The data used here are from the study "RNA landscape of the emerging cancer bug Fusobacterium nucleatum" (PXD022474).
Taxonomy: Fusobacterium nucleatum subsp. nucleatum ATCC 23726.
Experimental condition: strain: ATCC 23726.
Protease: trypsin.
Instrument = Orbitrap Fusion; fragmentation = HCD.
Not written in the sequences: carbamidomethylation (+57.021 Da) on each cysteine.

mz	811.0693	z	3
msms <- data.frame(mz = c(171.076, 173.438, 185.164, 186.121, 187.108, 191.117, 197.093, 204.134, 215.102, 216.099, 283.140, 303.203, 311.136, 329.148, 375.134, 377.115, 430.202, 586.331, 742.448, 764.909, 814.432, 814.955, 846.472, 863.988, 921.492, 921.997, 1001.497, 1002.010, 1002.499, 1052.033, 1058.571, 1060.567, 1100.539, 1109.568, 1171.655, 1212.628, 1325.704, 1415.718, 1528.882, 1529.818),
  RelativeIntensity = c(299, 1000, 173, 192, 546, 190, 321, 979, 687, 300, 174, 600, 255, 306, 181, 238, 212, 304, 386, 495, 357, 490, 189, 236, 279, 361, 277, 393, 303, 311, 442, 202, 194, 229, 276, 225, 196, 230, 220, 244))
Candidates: {"[+26.0157]-TSNTCDVVLEDCRIPASALVGK": "85%"}
Error: -0.9 ppm
Intensity explained: 62%
Backbone bonds with an ion: 12 of 21
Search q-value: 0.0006
From protein: Acyl-CoA dehydrogenase, C-terminal domain protein (acdA, D5REL3)
Protein's organism: Fusobacterium nucleatum
Precursor neutral mass: 2430.186 Da
Peak annotations: a2 187.108, b2-H2O 197.093, y2 204.134, b2 215.102, NT internal 216.099, y3 303.203, b3-H2O 311.136, b3 329.148, CDV internal 375.134, TCD internal 377.115, b4 430.202, y11 2+ 586.331, y8 742.448, y14 2+ 764.909, y15 2+ 814.432, y16 2+ 863.988, y17 2+ 921.492, y17 2+ M+1 921.997, y18 2+ 1001.497, y19 2+ 1052.033, y20-NH3 2+ 1100.539, y11 1171.655, y13 1415.718